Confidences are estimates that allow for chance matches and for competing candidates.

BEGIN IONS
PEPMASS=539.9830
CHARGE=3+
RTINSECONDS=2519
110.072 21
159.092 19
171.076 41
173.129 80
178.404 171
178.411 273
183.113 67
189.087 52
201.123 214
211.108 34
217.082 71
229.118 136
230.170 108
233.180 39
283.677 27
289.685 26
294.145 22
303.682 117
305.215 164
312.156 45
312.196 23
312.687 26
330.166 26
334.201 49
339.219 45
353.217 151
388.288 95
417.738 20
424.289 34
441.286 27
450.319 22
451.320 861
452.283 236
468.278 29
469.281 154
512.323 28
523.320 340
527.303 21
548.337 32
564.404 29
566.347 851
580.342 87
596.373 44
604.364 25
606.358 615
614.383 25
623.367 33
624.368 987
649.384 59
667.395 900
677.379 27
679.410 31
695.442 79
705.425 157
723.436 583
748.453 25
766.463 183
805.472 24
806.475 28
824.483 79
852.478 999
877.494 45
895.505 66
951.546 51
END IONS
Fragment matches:
m/z 852.478: b5
m/z 624.368: b3
m/z 667.395: y3
m/z 451.320: y1
m/z 566.347: y2
m/z 606.358: b3-18
m/z 723.436: b4
m/z 523.320: b2
m/z 452.283: b1
m/z 201.123: internal TV
m/z 766.463: y4
m/z 305.215: tag ion
m/z 705.425: b4-18
m/z 229.118: internal VE
m/z 173.129: internal TV-28
m/z 824.483: a5
m/z 695.442: a4
m/z 217.082: internal TD
m/z 183.113: internal TV-18
m/z 895.505: y5
m/z 649.384: y3-18
m/z 189.087: internal TD-28
m/z 951.546: b6
m/z 334.201: y3^2
m/z 312.156: internal TVE-18
m/z 877.494: y5-18
m/z 596.373: a3
m/z 211.108: internal VE-18
m/z 424.289: a1
m/z 548.337: y2-18
m/z 283.677: y2^2
m/z 330.166: internal TVE
m/z 748.453: y4-18
Peptide: (tmtpro)-FATVEVTDK(tmtpro)
Confidence: 99%
Alternative assignments: nothing close
Matched intensity: 82% | Backbone bonds with an ion: 8 of 8 | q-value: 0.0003 | Taxon: Homo sapiens | Order not shown by the fragments: none

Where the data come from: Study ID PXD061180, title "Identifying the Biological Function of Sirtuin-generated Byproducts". Sample: Homo sapiens. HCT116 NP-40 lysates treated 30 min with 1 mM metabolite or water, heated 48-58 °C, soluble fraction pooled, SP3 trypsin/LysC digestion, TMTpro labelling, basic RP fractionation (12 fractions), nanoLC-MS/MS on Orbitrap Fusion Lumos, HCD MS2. Sample details: strain: HCT116; material: cell lysate; extract: soluble fraction after 48-58 °C heat gradient; multiplexed treatments: water control, O-acetyl-ADP-ribose, ADP-ribose, nicotinamide, NAD, AMP (1 mM each). Digestion protease: trypsin. The measurements used Orbitrap Fusion Lumos as the mass spectrometer and HCD for fragmentation.